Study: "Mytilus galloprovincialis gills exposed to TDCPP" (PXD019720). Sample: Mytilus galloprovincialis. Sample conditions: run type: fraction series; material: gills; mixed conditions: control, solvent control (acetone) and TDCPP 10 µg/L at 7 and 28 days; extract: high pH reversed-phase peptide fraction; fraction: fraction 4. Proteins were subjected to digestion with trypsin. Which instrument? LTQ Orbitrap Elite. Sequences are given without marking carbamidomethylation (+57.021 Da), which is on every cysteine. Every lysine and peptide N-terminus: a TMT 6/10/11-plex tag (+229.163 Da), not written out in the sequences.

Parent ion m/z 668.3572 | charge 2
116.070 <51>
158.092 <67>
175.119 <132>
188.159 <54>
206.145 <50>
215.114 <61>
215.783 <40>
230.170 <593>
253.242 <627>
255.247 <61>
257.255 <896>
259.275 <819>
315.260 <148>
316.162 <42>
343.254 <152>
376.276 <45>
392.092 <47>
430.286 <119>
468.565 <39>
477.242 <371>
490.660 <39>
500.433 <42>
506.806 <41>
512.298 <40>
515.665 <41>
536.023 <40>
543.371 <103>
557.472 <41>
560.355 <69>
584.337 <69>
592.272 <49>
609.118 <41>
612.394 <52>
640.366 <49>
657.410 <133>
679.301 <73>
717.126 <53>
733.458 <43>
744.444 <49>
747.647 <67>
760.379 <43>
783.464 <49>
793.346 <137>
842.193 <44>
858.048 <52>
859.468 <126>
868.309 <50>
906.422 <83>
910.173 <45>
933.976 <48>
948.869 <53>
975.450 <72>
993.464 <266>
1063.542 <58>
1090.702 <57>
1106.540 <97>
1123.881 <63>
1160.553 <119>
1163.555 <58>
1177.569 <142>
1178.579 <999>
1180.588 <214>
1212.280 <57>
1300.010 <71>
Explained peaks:
- 230.170: cleaved tag
- 477.242: y5
- 993.464: y10
- 343.254: b1
- 315.260: a1
- 793.346: y8
- 657.410: b4
- 175.119: y1
- 859.468: b6
- 430.286: b2
- 543.371: b3
- 906.422: y9
- 679.301: y7
- 975.450: y10-H2O
- 158.092: y1-NH3
- 215.114: y2-NH3
- 592.272: y6
- 744.444: b5
- 316.162: y3-NH3
ID: ISINSDGSTGR [near certain]
Molecular formula: C51[13C]4H95N16[15N]O21
Explained intensity: 32%
Source protein: Phosphoinositide phospholipase C (MGAL_10B063215, A0A8B6GJX6)
Observed mass: 1334.700 Da
Order not fixed by the main ion series: G7-G10